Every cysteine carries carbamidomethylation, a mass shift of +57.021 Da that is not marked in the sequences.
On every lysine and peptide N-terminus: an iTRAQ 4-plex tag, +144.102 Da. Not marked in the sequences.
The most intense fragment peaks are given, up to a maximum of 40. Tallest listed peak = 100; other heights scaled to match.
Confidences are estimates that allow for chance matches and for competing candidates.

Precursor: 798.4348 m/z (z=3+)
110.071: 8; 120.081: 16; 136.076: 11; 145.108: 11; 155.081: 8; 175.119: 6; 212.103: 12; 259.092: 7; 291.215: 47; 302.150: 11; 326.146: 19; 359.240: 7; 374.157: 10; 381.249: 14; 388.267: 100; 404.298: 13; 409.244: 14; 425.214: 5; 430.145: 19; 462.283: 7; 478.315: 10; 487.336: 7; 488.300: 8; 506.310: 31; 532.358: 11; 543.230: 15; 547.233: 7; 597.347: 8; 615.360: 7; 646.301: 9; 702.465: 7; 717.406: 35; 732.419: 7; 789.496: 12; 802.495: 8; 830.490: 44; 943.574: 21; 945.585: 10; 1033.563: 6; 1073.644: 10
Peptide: LTFPGGLLIGCSPGFMNVPK
Posterior probability: 0.99
Next best: nothing close
Mods: only the fixed ones | Elemental formula: C105[13C]6H177N25[15N]2O27S2 | Theoretical neutral mass: 2392.2891 Da | Precursor error: -2.7 ppm | Intensity explained: 65% | Backbone bonds with an ion: 10 of 19 | Species: Mus musculus | Neutral mass: 2392.283 Da | Residues whose order the peaks leave open: L1-T2, P4-G6, I9-S12, P13-F15, M16-N17
Peak labels: 120.081 (immonium F) | 145.108 (intact tag) | 155.081 (PG internal) | 212.103 (PGG internal) | 291.215 (y1) | 302.150 (FPG internal) | 359.240 (b2) | 388.267 (y2) | 478.315 (a3) | 487.336 (y3) | 488.300 (b3-H2O) | 506.310 (b3) | 547.233 (PGFMN internal) | 646.301 (PGFMNV internal) | 717.406 (b6) | 732.419 (y5) | 802.495 (a7) | 830.490 (b7) | 943.574 (b8) | 1033.563 (y8)

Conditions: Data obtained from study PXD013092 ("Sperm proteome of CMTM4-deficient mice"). Sample: Mus musculus. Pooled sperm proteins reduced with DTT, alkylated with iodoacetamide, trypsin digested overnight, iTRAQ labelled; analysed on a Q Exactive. Conditions of this sample: material: sperm; itraq mix: Cmtm4 knockout and wild type. enzyme=trypsin. MS instrument: Q Exactive.